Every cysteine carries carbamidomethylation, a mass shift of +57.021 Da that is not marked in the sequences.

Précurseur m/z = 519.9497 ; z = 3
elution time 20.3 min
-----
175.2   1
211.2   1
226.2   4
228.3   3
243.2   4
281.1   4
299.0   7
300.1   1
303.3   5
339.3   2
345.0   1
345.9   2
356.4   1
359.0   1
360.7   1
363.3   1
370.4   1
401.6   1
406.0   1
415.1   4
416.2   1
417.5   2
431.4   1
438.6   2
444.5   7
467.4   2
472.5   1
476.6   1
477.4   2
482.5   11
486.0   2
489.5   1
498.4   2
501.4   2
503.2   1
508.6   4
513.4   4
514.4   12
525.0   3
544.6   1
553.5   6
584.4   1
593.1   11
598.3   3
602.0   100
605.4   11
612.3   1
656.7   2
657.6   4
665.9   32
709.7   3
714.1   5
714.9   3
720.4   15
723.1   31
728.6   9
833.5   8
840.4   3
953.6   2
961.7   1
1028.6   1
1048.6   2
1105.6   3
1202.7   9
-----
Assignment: INKPGSQLDSSQKR (prob. 0.99)
Modifications: none; Molecular formula: C64H112N22O23; Theoretical neutral mass: 1556.8271 Da; Error: +0.1 ppm; Share of listed intensity explained: 71%
Interpreted peaks:
b2	228.3
y12+++	444.5
y13+++	482.5
p-H2O+++	514.4
y9++	525.0
y10++	553.5
y11-H2O++	593.1
y11++	602.0
y5	605.4
y12++	665.9
y6	720.4
y13++	723.1
y7	833.5
b9	953.6
y9	1048.6
y10	1105.6
y11	1202.7

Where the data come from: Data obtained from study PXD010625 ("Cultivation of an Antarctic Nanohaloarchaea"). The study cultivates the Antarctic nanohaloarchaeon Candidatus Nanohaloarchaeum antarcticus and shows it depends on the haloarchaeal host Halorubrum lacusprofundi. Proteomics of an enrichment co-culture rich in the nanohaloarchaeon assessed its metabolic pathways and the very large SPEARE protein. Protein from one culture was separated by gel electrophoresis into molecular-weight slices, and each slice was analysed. Sample details: run type: fraction series; organism: Candidatus Nanohaloarchaeum antarcticus with Halorubrum lacusprofundi (enrichment co-culture); material: cells (whole cell protein extract); extract: SDS-PAGE gel slice, in-gel trypsin digest; fraction: gel slice 52-95 kDa. Proteolytic enzyme: trypsin. Instrument | Orbitrap Fusion Lumos. MS2 resolution: low (0.5 m/z tolerance).